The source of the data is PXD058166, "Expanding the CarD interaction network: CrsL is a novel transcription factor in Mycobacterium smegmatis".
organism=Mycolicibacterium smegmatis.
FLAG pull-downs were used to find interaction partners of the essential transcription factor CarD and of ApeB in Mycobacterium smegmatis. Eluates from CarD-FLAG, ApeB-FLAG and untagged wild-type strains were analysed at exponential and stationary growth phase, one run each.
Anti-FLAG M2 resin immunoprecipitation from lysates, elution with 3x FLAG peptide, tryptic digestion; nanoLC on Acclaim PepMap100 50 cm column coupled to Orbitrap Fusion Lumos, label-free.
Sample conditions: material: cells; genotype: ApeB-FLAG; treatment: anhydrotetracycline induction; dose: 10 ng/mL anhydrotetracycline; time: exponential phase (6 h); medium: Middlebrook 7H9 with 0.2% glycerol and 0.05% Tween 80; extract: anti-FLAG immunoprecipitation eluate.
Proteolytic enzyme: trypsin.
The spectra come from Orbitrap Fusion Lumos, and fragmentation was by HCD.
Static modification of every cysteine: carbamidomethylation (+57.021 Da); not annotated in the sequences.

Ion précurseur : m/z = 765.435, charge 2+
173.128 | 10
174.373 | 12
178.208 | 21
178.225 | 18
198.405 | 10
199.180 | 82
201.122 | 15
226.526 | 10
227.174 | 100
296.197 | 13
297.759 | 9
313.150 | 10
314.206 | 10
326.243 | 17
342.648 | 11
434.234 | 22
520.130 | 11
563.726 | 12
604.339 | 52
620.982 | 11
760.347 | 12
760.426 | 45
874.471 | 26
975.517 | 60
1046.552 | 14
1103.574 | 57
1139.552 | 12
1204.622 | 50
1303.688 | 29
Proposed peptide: IIVTGATNGVGLGTTR (prob. 99%)
Mods: none | Calculated mass: 1528.8573 Da | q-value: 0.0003 | Protein match: Short-chain dehydrogenase/reductase SDR (MSMEI_6381, I7GB26) | Protein positions: 18-33 | Neutral mass: 1528.855 Da | Order not shown by the fragments: G9-V10, G11-L12, G13-R16
Peaks accounted for: 227.17 = b2, 199.18 = a2, 975.52 = y10, 1103.57 = y12, 604.34 = y6, 1204.62 = y13, 760.43 = y8, 1303.69 = y14, 874.47 = y9, 434.23 = y4, 326.24 = b3, 201.12 = int. VT, 1046.55 = y11, 296.20 = int. IVT-H2O, 173.13 = int. VT-CO, 314.21 = int. IVT